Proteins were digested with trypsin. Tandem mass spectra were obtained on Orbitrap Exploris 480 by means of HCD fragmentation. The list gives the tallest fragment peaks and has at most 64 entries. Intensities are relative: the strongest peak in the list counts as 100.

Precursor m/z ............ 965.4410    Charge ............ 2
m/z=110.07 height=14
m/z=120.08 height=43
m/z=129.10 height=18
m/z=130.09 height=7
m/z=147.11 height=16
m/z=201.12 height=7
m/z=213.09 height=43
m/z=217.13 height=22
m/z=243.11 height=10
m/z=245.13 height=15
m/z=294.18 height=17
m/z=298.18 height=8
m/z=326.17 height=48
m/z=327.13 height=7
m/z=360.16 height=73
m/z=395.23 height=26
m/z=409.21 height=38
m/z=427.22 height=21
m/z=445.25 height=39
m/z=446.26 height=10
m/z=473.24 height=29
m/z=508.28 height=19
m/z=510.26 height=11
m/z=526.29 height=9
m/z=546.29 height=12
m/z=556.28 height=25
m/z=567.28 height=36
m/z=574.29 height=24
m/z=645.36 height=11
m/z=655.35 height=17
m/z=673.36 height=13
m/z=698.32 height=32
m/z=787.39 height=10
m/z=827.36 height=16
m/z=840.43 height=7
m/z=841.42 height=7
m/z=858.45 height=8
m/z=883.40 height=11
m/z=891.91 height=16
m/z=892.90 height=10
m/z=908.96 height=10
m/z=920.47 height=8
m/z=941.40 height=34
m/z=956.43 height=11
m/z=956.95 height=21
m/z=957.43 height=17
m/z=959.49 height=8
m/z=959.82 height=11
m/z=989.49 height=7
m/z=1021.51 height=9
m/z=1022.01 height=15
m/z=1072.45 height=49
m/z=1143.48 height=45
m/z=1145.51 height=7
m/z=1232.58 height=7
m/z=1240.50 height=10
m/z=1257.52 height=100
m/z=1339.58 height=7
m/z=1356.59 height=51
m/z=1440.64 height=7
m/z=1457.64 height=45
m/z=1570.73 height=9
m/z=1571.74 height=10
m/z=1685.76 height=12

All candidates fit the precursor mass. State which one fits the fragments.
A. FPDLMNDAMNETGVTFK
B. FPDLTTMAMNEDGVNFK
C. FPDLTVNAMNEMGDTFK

The answer is C, FPDLTVNAMNEMGDTFK.

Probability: 99%
Interpreted peaks:
y1 +K: 147.11
y2 +F: 294.18
y3 +T: 395.23
y4 +D: 510.26
y5 +G: 567.28
y6 +M: 698.32
y7 +E: 827.36
y8 +N: 941.40
y9 +M: 1072.45
y10 +A: 1143.48
y11 +N: 1257.52
y12 +V: 1356.59
y13 +T: 1457.64
y14 +L: 1570.73
y15 +D: 1685.76
y16²⁺ +P: 891.91
b2 +FP: 245.13
b3 +D: 360.16
b4 +L: 473.24
b5 +T: 574.29
b6 +V: 673.36
b7 +N: 787.39
b8 +A: 858.45
b9 +M: 989.49
b11 +NE: 1232.58
y1-H2O: 129.10
y1-NH3: 130.09
y11-NH3: 1240.50
y12-NH3: 1339.58
y16-NH3²⁺: 883.40
b5-H2O: 556.28
b6-H2O: 655.35
b8-H2O: 840.43
b8-NH3: 841.42
a2: 217.13
a4: 445.25
a5: 546.29
a6: 645.36
prec-H2O²⁺: 956.43
int TV: 201.12
int PD: 213.09
int PDL: 326.17
int PDLT: 427.22
int PDLTV: 526.29
Imm-F: 120.08
y14 isotope: 1571.74